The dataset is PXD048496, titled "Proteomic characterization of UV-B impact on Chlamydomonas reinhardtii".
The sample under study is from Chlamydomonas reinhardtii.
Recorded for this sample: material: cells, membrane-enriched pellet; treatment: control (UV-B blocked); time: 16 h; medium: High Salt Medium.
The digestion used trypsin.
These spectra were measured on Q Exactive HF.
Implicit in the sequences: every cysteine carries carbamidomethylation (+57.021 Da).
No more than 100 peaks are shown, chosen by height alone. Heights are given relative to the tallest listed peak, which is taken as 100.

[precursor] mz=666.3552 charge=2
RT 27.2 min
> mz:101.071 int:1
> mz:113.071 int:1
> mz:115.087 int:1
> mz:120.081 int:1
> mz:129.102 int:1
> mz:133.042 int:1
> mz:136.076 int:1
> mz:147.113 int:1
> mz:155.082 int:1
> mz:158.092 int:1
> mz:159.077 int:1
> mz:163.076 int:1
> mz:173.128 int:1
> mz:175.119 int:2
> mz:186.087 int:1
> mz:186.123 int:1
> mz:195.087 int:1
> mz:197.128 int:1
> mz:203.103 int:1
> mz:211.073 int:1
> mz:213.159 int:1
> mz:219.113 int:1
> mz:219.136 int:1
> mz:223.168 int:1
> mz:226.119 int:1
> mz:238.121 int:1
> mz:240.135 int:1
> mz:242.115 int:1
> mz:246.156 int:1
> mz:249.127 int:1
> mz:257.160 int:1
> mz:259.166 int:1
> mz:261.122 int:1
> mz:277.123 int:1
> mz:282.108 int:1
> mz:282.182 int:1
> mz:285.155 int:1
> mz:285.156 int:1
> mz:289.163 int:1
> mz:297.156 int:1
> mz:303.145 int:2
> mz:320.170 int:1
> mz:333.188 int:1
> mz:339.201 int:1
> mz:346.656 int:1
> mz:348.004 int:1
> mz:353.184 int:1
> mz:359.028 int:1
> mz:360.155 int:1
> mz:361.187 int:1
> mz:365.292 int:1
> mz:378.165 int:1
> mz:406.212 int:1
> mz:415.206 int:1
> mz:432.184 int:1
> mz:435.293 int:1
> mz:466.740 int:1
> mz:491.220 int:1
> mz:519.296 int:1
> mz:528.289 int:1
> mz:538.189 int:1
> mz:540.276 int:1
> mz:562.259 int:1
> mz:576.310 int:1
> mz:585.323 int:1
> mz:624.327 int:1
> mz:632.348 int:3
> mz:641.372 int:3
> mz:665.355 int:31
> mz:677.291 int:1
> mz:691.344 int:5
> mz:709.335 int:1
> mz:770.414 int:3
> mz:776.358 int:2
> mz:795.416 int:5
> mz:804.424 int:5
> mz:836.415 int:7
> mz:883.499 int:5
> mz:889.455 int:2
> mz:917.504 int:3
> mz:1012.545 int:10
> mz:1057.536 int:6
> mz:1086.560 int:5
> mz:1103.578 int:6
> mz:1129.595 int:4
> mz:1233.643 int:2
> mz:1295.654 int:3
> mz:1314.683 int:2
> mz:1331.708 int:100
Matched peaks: {"101.071": "immonium Q", "129.102": "y1-H2O", "147.113": "y1", "333.188": "y2", "576.310": "y5", "691.344": "y6", "804.424": "y7", "1086.560": "y10-NH3", "1103.578": "y10"}
Peptide matches:
1. VQLEGLDVSGWK picked at isotope +1 - leaning
Measured neutral mass: 1330.696 Da (M+1 peak)